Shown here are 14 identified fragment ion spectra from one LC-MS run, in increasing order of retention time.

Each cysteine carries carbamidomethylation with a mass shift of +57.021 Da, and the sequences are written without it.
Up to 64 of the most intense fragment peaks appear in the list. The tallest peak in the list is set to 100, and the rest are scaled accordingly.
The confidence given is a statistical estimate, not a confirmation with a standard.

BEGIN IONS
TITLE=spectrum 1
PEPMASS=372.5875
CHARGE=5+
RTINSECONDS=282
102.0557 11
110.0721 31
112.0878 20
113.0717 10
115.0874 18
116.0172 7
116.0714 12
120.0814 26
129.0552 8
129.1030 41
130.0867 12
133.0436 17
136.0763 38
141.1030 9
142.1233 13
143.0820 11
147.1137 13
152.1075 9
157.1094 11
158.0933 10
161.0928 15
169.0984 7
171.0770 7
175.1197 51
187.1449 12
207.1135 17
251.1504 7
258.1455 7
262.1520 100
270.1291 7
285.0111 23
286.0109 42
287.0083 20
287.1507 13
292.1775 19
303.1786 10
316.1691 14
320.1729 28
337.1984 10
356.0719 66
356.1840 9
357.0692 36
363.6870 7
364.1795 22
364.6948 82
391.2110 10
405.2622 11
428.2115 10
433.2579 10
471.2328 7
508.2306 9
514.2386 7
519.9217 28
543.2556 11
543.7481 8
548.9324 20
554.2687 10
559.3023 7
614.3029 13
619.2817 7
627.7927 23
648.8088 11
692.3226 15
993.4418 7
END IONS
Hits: {"LTSFRPAACANHRDSR": 0.99}
Modifications: only the fixed ones; Protein: Beta-crystallin A4 (CRYBA4, P53673); Organism: Homo sapiens
Fragment ions:
Imm-H	110.07
Imm-R-NH3	112.09
Imm-F	120.08
Imm-C(cam)	133.04
y1-H2O	157.11
y1-NH3	158.09
y1	175.12
a2	187.14
y2	262.15
b5^2	303.18
internal SFR	391.21
y7^2	428.21
y8^2	508.23
y13^3	519.92
y9^2	543.75
y14^3	548.93
y11-NH3^2	619.28
y11^2	627.79

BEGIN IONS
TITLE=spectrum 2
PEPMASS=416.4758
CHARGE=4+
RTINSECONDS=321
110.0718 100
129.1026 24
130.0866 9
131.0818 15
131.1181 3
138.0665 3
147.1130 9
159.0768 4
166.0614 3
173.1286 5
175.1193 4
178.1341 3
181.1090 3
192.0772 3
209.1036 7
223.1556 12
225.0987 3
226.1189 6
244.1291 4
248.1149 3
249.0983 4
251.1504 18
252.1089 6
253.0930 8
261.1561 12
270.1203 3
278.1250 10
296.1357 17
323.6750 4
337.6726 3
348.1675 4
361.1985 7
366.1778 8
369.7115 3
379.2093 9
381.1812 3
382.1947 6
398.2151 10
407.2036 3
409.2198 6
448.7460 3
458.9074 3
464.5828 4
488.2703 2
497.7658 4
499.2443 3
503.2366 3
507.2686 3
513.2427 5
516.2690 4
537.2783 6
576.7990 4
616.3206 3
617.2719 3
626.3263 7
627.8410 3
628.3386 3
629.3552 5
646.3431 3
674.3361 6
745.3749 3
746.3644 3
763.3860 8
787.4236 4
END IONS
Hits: {"ISAHLQHLHLDHNK": 0.99}
Modifications: none; Protein: Keratocan (KERA, O60938); Organism: Homo sapiens
Fragment ions:
Imm-H	110.07
y1-H2O	129.10
y1-NH3	130.09
y2^2	131.08
y1	147.11
internal SA	159.08
a2	173.13
internal AH-CO	181.11
internal AH	209.10
internal HL-CO	223.16
internal DH-CO	225.10
y2-NH3	244.13
internal HL	251.15
internal HN	252.11
internal DH	253.09
y2	261.16
internal SAH-H2O	278.13
internal SAH	296.14
internal HLD	366.18
internal HLQ	379.21
y6^2	382.19
y3	398.22
b4	409.22
y11^3	464.58
internal HLDH	503.24
y8^2	507.27
y4	513.24
internal HLQH	516.27
y5	626.33
y10^2	627.84
y10^2+i	628.34
y6-H2O	745.37
y6-NH3	746.36
y6	763.39
b7	787.42

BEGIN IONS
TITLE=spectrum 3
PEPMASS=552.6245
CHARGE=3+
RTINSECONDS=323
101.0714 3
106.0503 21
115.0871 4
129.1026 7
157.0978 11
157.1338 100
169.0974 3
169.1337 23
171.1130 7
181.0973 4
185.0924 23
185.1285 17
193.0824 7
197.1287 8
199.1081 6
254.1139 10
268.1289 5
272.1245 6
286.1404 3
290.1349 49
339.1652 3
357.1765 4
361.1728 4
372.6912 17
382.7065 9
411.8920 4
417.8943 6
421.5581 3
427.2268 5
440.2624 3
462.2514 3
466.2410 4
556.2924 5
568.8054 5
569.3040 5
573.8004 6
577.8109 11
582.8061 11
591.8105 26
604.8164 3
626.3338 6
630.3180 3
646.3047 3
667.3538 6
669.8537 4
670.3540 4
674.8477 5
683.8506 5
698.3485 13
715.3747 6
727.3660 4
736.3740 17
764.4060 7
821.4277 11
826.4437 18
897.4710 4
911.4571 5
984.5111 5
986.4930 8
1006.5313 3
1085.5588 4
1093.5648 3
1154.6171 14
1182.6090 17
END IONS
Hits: {"AIPVSREEKPTSAPSS": 0.90}
Modifications: none; Protein: Alpha-crystallin A chain (CRYAA, P02489); Organism: Homo sapiens
Fragment ions:
y1	106.05
a2	157.13
b2	185.13
y2	193.08
internal PTS-H2O	268.13
y3-H2O	272.12
internal PTS	286.14
y3	290.13
internal PTSA	357.18
y4	361.17
internal PVSR	440.26
internal PVSRE	569.30
y7	646.30
internal PVSREE	698.35
y14-H2O^2	727.37
y14^2	736.37

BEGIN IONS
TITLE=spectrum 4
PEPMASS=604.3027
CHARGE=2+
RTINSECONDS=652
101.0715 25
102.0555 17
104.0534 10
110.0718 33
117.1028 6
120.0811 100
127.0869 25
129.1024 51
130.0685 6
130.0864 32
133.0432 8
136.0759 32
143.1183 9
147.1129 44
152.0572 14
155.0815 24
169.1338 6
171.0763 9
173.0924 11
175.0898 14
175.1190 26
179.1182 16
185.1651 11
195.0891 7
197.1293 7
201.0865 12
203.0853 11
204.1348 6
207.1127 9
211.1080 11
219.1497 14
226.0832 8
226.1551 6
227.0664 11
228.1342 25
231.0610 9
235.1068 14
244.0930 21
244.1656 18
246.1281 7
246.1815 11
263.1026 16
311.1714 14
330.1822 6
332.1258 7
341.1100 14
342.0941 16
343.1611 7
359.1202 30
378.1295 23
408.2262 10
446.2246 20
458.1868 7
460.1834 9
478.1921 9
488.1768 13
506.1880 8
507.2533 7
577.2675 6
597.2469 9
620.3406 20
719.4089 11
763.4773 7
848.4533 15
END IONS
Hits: {"HGAIYCYVPK": 0.90}
Modifications: only the fixed ones; Protein: Carbohydrate sulfotransferase 12 (CHST12, Q9NRB3); Organism: Homo sapiens
Fragment ions:
Imm-H	110.07
y1-H2O	129.10
y1-NH3	130.09
Imm-C(cam)	133.04
Imm-Y	136.08
y1	147.11
b2	195.09
y2-H2O	226.16
y2	244.17
y8^2	507.25

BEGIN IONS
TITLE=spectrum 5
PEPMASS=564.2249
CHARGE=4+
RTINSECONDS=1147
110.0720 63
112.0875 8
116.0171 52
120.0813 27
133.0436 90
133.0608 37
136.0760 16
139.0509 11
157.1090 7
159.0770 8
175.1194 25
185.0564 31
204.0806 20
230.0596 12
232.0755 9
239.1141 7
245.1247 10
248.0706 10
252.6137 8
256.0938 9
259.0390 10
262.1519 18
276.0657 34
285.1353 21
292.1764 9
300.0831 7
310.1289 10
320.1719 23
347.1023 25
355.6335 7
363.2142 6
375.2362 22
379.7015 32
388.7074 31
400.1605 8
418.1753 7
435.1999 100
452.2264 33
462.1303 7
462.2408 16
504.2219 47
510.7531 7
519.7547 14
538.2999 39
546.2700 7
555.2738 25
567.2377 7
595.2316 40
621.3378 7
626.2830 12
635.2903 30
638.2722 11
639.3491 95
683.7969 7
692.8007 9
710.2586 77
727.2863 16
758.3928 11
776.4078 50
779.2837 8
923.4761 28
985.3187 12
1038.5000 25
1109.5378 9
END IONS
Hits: {"RYDCDCDCADFHTYLSR": 0.99}
Modifications: only the fixed ones; Protein: Gamma-crystallin S (CRYGS, P22914); Organism: Homo sapiens
Fragment ions:
Imm-H	110.07
Imm-R-NH3	112.09
Imm-F	120.08
Imm-C(cam)	133.04
Imm-Y	136.08
y1-H2O	157.11
y1	175.12
internal CA-CO	204.08
internal CA	232.08
internal HT	239.11
y2-NH3	245.12
internal DC-CO	248.07
y2	262.15
internal DC	276.07
internal FH	285.14
a2	292.18
b2	320.17
internal DCA	347.10
b5^2	355.63
y3	375.24
y6-H2O^2	379.70
y6^2	388.71
internal DFH	400.16
b3-NH3	418.18
b3	435.20
internal DCAD	462.13
y7^2	462.24
y8-H2O^2	510.75
y8^2	519.75
y4	538.30
y9-H2O^2	546.27
y9^2	555.27
a4	567.24
b4	595.23
y5-H2O	621.34
y10-H2O^2	626.28
y10^2	635.29
y5	639.35
y11-H2O^2	683.80
y11^2	692.80
b5	710.26
y6-H2O	758.39
y6	776.41
y7	923.48
b7	985.32
y8	1038.50
y9	1109.54

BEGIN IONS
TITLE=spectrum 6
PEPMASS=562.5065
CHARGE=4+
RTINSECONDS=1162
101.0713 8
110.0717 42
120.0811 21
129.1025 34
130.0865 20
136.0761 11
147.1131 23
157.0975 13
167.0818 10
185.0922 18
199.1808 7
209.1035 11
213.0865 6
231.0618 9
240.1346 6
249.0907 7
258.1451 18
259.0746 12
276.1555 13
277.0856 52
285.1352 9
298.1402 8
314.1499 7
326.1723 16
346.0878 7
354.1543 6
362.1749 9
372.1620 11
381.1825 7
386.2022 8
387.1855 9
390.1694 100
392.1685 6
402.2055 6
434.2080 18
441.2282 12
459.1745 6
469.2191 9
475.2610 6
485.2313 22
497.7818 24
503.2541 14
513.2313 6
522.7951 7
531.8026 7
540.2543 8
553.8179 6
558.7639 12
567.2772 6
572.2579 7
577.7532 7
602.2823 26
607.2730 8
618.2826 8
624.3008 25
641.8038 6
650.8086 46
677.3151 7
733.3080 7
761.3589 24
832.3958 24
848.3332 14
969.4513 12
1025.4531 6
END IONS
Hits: {"M[Oxidation]EIIDDDVPSFHAHGYQEK": 0.99}
Modifications: oxidation on M1; Protein: Beta-crystallin B2 (CRYBB2, P43320); Organism: Homo sapiens
Fragment ions:
Imm-Q	101.07
Imm-H	110.07
Imm-F	120.08
y1-H2O	129.10
y1-NH3	130.09
Imm-Y	136.08
y1	147.11
internal PS-CO	157.10
internal PS-H2O	167.08
internal PS	185.09
internal HA	209.10
b2-CH4SO	213.09
internal DD	231.06
a2	249.09
y2-H2O	258.15
b2-H2O	259.07
y2	276.16
b2	277.09
internal FH	285.14
b3-CH4SO	326.17
internal DDD	346.09
a3	362.17
b3-H2O	372.16
y6^2	381.18
y3-H2O	386.20
y3-NH3	387.19
b3	390.17
y11^3	434.21
internal IDDD	459.17
internal PSFH	469.22
a4	475.26
y8^2	485.23
b4	503.25
internal PSFHA	540.25
y9^2	558.76
y4	567.28
y10^2	602.28
y5-NH3	607.27
b5	618.28
y5	624.30
y11-H2O^2	641.80
y11^2	650.81
internal PSFHAH	677.32
b6	733.31
y6	761.36
y7	832.40
b7	848.33
y8	969.45

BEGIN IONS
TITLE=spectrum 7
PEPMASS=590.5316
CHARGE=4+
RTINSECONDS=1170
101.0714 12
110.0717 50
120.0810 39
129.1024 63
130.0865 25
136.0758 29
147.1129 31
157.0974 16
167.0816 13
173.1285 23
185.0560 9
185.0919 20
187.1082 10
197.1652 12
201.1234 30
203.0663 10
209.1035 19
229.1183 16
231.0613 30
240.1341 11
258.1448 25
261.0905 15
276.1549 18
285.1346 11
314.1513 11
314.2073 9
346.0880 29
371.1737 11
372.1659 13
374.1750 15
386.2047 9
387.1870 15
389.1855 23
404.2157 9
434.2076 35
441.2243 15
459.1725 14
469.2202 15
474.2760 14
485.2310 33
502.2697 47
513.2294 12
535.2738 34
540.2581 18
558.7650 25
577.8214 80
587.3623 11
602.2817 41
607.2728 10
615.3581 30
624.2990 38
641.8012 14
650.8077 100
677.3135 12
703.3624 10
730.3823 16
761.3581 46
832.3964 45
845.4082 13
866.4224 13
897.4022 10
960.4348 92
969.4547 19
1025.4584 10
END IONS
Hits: {"KMEIIDDDVPSFHAHGYQEK": 0.99}
Modifications: none; Protein: Beta-crystallin B2 (CRYBB2, P43320); Organism: Homo sapiens
Fragment ions:
Imm-Q	101.07
Imm-H	110.07
Imm-F	120.08
y1-H2O	129.10
y1-NH3	130.09
Imm-Y	136.08
y1	147.11
internal PS-CO	157.10
internal PS-H2O	167.08
internal PS	185.09
internal ID-CO	201.12
internal DD-CO	203.07
internal HA	209.10
internal ID	229.12
internal DD	231.06
y2-H2O	258.14
internal ME	261.09
y2	276.15
internal FH	285.13
internal DDD	346.09
b3-H2O	371.17
internal SFH	372.17
internal MEI	374.18
y3-H2O	386.20
y3-NH3	387.19
b3	389.19
y3	404.22
y11^3	434.21
internal IDDD	459.17
internal PSFH	469.22
a4	474.28
y8^2	485.23
b4	502.27
internal PSFHA	540.26
y9^2	558.77
a5	587.36
y10^2	602.28
y5-NH3	607.27
b5	615.36
y5	624.30
y11-H2O^2	641.80
y11^2	650.81
internal PSFHAH	677.31
b6	730.38
y6	761.36
y7	832.40
b7	845.41
b8	960.43
y8	969.45

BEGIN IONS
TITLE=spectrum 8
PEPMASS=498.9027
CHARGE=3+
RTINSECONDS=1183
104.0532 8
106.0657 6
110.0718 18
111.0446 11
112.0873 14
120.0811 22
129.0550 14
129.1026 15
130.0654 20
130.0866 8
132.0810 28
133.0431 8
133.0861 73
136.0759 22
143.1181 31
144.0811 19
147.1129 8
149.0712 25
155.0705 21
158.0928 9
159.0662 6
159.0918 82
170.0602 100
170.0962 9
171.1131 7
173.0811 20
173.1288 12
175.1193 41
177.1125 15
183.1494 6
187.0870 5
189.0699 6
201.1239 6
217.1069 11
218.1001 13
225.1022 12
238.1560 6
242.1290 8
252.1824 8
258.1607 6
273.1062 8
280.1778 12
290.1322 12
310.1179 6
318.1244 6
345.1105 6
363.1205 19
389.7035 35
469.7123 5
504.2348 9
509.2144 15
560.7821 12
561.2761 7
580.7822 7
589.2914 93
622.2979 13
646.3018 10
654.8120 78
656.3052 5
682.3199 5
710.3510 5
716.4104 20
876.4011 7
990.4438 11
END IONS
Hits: {"WMGLNDRLSSCR": 0.99}
Modifications: only the fixed ones; Protein: Gamma-crystallin S (CRYGS, P22914); Organism: Homo sapiens
Fragment ions:
Imm-M	104.05
Imm-R-NH3	112.09
Imm-C(cam)	133.04
y1-NH3	158.09
Imm-W	159.09
y1	175.12
a2	290.13
b2	318.12
y6^2	389.70
y8^2	504.23
y4	509.21
y9^2	560.78
b10^2	580.78
y10^2	589.29
y5	622.30
y11-NH3^2	646.30
y11^2	654.81
y7-NH3	876.40
y8-NH3	990.44

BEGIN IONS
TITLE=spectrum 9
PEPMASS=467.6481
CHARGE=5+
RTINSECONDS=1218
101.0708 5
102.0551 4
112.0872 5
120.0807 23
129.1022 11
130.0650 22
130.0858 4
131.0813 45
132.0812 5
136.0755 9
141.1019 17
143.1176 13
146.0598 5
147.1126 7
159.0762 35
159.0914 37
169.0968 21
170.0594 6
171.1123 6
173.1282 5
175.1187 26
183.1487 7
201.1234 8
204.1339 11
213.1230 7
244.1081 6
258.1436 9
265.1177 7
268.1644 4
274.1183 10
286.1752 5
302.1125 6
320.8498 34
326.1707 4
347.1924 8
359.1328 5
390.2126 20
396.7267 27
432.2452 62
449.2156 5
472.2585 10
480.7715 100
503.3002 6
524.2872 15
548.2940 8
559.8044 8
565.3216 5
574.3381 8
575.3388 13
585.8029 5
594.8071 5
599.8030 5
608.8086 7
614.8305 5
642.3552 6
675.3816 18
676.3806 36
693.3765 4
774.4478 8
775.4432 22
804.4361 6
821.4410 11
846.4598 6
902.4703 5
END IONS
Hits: {"EYRKPIDWGAASPAVQSFRR": 0.99}
Modifications: none; Protein: Gamma-crystallin S (CRYGS, P22914); Organism: Homo sapiens
Fragment ions:
Imm-Q	101.07
a1	102.06
Imm-R-NH3	112.09
Imm-F	120.08
internal AS-CO	131.08
Imm-Y	136.08
internal PA-CO	141.10
internal AV-CO	143.12
internal AS	159.08
Imm-W	159.09
internal PA	169.10
internal AV	171.11
y1	175.12
internal WG	244.11
a2	265.12
internal PAV	268.16
internal DW-CO	274.12
internal DW	302.11
y8^3	320.85
internal PID	326.17
y5^2	347.19
internal DWG	359.13
y6^2	396.73
y7^2	432.25
b3	449.22
y8-NH3^2	472.26
y8^2	480.77
y9^2	524.29
y4-NH3	548.29
y10^2	559.80
y4	565.32
b10-H2O^2	599.80
b10^2	608.81
y12-H2O^2	614.83
y5	693.38
y7-NH3	846.46
b7	902.47

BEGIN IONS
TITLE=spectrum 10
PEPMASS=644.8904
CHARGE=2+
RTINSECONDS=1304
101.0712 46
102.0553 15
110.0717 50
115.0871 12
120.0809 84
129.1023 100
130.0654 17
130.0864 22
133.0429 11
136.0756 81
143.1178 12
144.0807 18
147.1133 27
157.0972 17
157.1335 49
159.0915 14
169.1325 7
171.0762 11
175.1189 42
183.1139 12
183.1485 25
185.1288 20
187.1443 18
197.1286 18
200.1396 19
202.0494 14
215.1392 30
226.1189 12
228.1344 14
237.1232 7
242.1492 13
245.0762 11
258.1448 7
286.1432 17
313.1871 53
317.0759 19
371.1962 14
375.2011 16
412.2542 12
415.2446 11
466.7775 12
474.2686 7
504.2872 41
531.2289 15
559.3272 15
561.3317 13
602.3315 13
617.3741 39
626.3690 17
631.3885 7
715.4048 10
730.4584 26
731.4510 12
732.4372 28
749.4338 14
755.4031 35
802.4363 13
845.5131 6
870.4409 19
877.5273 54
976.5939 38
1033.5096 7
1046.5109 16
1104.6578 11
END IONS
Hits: {"AIQVFLLGGSRK": 0.99}
Modifications: none; Protein: Laminin subunit alpha-5 (LAMA5, O15230); Organism: Homo sapiens
Fragment ions:
Imm-Q	101.07
Imm-F	120.08
y1-H2O	129.10
y1-NH3	130.09
y1	147.11
a2	157.13
b2	185.13
internal LGG	228.13
b3	313.19
internal QVF	375.20
b4	412.25
y5	504.29
b5	559.33
y6	617.37
y7	730.46
y8	877.53
y9	976.59
y10	1104.66

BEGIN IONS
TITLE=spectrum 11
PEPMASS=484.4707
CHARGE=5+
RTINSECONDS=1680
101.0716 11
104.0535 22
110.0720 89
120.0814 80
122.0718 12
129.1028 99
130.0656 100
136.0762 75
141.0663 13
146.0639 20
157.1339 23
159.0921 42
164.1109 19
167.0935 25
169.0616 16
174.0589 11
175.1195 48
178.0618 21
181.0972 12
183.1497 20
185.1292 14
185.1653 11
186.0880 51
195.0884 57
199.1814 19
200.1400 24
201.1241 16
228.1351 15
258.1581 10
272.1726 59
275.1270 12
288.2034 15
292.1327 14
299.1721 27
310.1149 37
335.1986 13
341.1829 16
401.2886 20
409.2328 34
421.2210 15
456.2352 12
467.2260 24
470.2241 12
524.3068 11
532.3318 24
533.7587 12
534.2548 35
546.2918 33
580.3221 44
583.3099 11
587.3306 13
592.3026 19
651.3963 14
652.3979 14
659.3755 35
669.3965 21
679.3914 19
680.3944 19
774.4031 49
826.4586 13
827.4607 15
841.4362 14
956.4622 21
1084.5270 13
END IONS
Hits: {"IANLLKPDKEIVQDGDHMIIR": 0.99}
Modifications: none; Protein: Retinol-binding protein 1 (RBP1, P09455); Organism: Homo sapiens
Fragment ions:
Imm-Q	101.07
Imm-M	104.05
Imm-H	110.07
a2	157.13
y1	175.12
b2	185.13
y4-NH3^2	258.16
y2	288.20
b3	299.17
internal GDH	310.11
y5^2	335.20
internal KPD	341.18
y3	401.29
y7^2	421.22
y8-NH3^2	470.22
y4	532.33
y9-H2O^2	533.76
y9-NH3^2	534.25
internal PDKEI	583.31
y10^2	592.30
y5	669.40
y7	841.44
y8	956.46
y9	1084.53

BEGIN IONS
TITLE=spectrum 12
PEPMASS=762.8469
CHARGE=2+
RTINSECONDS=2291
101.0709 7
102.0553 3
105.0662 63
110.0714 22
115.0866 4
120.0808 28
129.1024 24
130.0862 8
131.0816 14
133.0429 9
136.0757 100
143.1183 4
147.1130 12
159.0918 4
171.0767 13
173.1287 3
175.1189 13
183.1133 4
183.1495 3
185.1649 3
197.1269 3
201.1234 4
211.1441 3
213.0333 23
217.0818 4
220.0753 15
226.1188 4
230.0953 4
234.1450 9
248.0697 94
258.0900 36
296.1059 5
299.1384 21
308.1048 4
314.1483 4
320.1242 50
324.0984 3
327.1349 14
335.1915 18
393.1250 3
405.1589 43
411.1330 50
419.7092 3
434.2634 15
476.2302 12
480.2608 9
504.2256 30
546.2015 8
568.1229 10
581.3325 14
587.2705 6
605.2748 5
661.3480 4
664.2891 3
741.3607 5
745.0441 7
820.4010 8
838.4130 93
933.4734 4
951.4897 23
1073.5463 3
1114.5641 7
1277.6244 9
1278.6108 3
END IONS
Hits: {"SCYYLPCFVTSK": 0.99}
Modifications: only the fixed ones; Protein: Metalloproteinase inhibitor 3 (TIMP3, P35625); Organism: Homo sapiens
Fragment ions:
Imm-F	120.08
y1-H2O	129.10
y1-NH3	130.09
Imm-C(cam)	133.04
Imm-Y	136.08
y1	147.11
internal VT-CO	173.13
internal VT-H2O	183.11
internal LP-CO	183.15
internal VT	201.12
internal LP	211.14
a2	220.08
internal PC-CO	230.10
y2	234.15
b2	248.07
internal PC	258.09
internal YY-CO	299.14
internal CF	308.10
internal YY	327.13
y3	335.19
b3-H2O	393.13
internal PCF	405.16
b3	411.13
y7^2	419.71
y4	434.26
internal PCFV	504.23
y5	581.33
internal PCFVT	605.27
y6	741.36
y7-H2O	820.40
y7	838.41
y8	951.49
y9	1114.56
y10	1277.62

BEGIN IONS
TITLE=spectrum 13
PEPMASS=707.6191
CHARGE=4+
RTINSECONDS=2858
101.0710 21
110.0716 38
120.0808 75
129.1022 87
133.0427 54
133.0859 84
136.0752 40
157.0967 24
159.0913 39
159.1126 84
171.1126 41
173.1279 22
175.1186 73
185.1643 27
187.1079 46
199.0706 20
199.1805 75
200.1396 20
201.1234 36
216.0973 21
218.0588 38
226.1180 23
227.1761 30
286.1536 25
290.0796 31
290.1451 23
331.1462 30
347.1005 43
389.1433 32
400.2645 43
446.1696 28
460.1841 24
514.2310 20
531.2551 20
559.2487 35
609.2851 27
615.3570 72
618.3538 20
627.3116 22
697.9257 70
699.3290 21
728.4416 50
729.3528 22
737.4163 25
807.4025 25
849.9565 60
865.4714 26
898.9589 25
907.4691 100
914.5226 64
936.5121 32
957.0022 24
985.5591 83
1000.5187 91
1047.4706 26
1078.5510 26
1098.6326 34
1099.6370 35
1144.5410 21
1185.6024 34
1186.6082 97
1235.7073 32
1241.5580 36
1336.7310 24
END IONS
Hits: {"LGCEVLGVSVDSQFTHLAWINTPRK": 0.99}
Modifications: only the fixed ones; Protein: Peroxiredoxin-2 (PRDX2, P32119); Organism: Homo sapiens
Fragment ions:
Imm-Q	101.07
Imm-H	110.07
Imm-F	120.08
y1-H2O	129.10
Imm-C(cam)	133.04
internal GV	157.10
Imm-W	159.09
internal VS-CO	159.11
b2	171.11
internal VS	187.11
internal SQ	216.10
internal GC	218.06
internal CE	290.08
b3	331.15
internal GCE	347.10
y3	400.26
internal GCEV	446.17
b4	460.18
a5	531.26
b5	559.25
y5	615.36
y10^2	618.35
y6	728.44
b7	729.35
y14^2	849.96
y15-NH3^2	898.96
y15^2	907.47
y7	914.52
y16^2	957.00
y8	985.56
y17^2	1000.52
y19^2	1078.55
y9	1098.63
y9+i	1099.64
y10	1235.71
y11	1336.73

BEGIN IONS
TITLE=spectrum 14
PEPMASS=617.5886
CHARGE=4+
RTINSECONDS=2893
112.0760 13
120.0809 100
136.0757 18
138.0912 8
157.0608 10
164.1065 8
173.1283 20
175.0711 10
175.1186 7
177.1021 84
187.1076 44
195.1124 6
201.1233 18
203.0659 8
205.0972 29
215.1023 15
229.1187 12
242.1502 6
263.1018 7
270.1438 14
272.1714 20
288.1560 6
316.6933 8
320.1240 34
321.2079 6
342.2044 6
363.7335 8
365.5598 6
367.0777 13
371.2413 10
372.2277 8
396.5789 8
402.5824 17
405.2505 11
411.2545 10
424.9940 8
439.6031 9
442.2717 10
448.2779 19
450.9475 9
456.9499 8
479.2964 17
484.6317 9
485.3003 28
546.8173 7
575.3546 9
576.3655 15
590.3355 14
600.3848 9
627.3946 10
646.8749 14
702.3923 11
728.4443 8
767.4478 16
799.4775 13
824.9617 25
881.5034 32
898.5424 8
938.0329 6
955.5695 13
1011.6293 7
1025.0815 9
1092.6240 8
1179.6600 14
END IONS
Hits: {"GFDVSSILDLQLSHNQLTKVPR": 0.99}
Modifications: none; Protein: Keratocan (KERA, O60938); Organism: Homo sapiens
Fragment ions:
Imm-F	120.08
internal SS-H2O	157.06
internal SI-CO	173.13
internal SS	175.07
y1	175.12
a2	177.10
internal VS	187.11
internal SI	201.12
b2	205.10
internal DV	215.10
internal LD	229.12
internal LQ	242.15
internal FD	263.10
internal SSI-H2O	270.14
y2	272.17
internal SSI	288.16
b3	320.12
internal ILD	342.20
y3	371.24
y9^2	546.82
y10^2	590.34
y5	600.38
y11^2	646.87
y12-NH3^2	702.39
y13^2	767.45
y14^2	824.96
y15^2	881.50
y8	955.57
y18^2	1025.08
y9	1092.62
y10	1179.66

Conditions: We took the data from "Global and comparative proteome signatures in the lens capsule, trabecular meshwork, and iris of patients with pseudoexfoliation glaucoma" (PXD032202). organism=Homo sapiens. Label-free proteomics of human eye tissues (lens capsule, trabecular meshwork, iris) from patients with pseudoexfoliation, pseudoexfoliation glaucoma and controls. The design compares glaucoma with pseudoexfoliation and with controls to find protein markers. Tissue lysed in guanidine-HCl, reduced with TCEP, alkylated with iodoacetamide, trypsin digested, C18 cleanup; EASY-nLC 1000 nanoLC (90 min gradient) on Q Exactive, top10 HCD DDA, label-free. enzyme=trypsin. Fragmentation was carried out by HCD, with Q Exactive as the instrument.